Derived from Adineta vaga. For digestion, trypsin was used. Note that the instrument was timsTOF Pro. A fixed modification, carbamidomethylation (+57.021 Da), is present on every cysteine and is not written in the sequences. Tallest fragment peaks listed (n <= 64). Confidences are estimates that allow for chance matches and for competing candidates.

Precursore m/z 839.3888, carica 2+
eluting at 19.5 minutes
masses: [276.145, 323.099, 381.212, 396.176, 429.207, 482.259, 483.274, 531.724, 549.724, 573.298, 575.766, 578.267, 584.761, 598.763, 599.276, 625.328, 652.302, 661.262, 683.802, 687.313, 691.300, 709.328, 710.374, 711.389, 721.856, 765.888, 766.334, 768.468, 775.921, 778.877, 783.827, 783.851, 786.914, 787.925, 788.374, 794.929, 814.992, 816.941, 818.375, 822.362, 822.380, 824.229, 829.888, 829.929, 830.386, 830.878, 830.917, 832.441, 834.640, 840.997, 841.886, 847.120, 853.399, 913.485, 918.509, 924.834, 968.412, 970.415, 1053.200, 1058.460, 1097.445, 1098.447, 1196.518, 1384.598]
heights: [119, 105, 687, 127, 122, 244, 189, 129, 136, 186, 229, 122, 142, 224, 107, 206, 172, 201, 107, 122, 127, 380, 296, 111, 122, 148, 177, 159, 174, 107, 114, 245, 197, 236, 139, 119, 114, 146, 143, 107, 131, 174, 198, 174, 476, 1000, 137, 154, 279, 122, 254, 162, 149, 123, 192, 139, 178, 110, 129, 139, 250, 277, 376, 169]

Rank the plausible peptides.
- RYNSSTSGDEVTSFK	very high

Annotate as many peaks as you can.
830.878 -> parent-NH3++; 381.212 -> y(3)+; 830.386 -> parent-H2O++; 709.328 -> b(6)+; 1196.518 -> b(11)+; 710.374 -> y(6)+; 1098.447 -> b(10)+ M+1; 1097.445 -> b(10)+; 482.259 -> y(4)+; 598.763 -> b(11)++; 968.412 -> b(9)+; 766.334 -> b(14)++; 1384.598 -> b(13)+; 683.802 -> b(13)-H2O++

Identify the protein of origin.
Hsp82 (B3G402), residues 458 to 472 (not unique: other genes encoding it, 1).

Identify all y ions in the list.
y3, y4 and y6.

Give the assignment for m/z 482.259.
m/z 482.259 is y(4)+: the last 4 residues (TSFK), charge 1+.

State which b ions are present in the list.
b6, b9, b10, b11, b13 and b14.